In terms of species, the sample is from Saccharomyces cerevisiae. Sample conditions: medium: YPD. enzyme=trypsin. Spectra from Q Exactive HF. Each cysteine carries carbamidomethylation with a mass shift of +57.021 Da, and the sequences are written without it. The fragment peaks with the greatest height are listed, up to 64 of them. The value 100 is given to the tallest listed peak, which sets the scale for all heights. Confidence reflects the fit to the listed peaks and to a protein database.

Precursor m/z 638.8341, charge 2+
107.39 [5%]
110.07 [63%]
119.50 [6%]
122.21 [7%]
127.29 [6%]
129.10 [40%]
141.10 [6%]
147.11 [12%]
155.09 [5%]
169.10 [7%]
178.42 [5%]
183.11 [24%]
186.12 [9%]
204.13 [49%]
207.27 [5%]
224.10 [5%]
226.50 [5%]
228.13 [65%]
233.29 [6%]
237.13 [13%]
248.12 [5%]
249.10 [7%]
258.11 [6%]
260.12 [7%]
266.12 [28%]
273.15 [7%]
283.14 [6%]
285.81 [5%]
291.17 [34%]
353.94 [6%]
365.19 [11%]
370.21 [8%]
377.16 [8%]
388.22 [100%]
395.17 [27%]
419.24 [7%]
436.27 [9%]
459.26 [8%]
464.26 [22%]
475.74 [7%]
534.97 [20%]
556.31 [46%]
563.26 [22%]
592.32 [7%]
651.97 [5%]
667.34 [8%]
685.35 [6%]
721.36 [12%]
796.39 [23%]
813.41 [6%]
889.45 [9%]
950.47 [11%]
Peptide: GAVVHQEPAPSGK
Probability: 0.99
Mods: none
Formula: C55H89N17O18
Calculated monoisotopic mass: 1275.6571 Da
Mass error: -2.7 ppm
Matched intensity: 80%
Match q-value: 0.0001
Peaks accounted for:
- 110.07: H immonium
- 129.10: y1-H2O
- 141.10: PA-CO internal
- 147.11: y1
- 169.10: PA internal
- 186.12: y2-H2O
- 204.13: y2
- 228.13: b3
- 237.13: VH internal
- 258.11: QE internal
- 266.12: HQ internal
- 273.15: y3-H2O
- 291.17: y3
- 365.19: VHQ internal
- 370.21: y4-H2O
- 377.16: HQE-H2O internal
- 388.22: y4
- 395.17: HQE internal
- 436.27: a5
- 459.26: y5
- 464.26: b5
- 475.74: y9++
- 556.31: y6
- 592.32: b6
- 667.34: y7-H2O
- 685.35: y7
- 721.36: b7
- 796.39: y8-NH3
- 813.41: y8
- 889.45: b9
- 950.47: y9